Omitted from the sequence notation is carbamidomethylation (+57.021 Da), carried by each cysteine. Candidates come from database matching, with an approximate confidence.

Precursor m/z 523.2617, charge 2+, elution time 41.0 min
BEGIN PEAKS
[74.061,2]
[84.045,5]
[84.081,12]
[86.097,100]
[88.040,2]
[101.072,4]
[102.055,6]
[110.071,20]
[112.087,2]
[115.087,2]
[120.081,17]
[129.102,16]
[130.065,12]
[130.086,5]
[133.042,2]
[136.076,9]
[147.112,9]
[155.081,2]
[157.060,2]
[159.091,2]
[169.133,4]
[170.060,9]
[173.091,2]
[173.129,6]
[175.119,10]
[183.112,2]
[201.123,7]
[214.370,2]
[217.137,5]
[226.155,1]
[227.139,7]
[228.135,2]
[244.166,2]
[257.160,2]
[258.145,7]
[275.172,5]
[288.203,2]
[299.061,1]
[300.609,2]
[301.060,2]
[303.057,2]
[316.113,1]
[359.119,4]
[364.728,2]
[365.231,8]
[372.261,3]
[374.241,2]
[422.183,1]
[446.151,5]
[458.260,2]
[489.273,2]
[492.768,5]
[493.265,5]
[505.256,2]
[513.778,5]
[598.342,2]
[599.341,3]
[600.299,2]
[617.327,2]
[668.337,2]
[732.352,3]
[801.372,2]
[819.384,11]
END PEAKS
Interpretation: (ac)-ALSDQDVQK, high
Modified residues: acetylation on the N-terminus | Error: +0.1 ppm | Explained intensity: 57% | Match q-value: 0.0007 | Organism: Dreissena polymorpha | Observed mass: 1044.509 Da
Annotated peaks: 86.097: imm. L/I; 129.102: y(1)-H2O+; 84.081: imm. K-NH3; 819.384: y(7)+; 147.112: y(1)+; 201.123: int(LS); 258.145: y(2)-NH3+; 227.139: b(2)+; 173.129: int(LS-CO); 275.172: y(2)+; 446.151: int(SDQD); 130.086: y(1)-NH3+; 84.045: imm. Q-NH3; 101.072: imm. Q; 359.119: int(DQD); 732.352: y(6)+; 600.299: y(5)-NH3+; 374.241: y(3)+; 257.160: y(2)-H2O+; 228.135: int(VQ); 88.040: imm. D; 183.112: int(LS-H2O); 801.372: y(7)-H2O+; 617.327: y(5)+

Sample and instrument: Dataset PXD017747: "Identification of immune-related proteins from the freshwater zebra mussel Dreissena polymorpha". Sampled organism(s): Dreissena polymorpha. Enzyme used for proteolysis: trypsin. Instrument used: Q Exactive HF.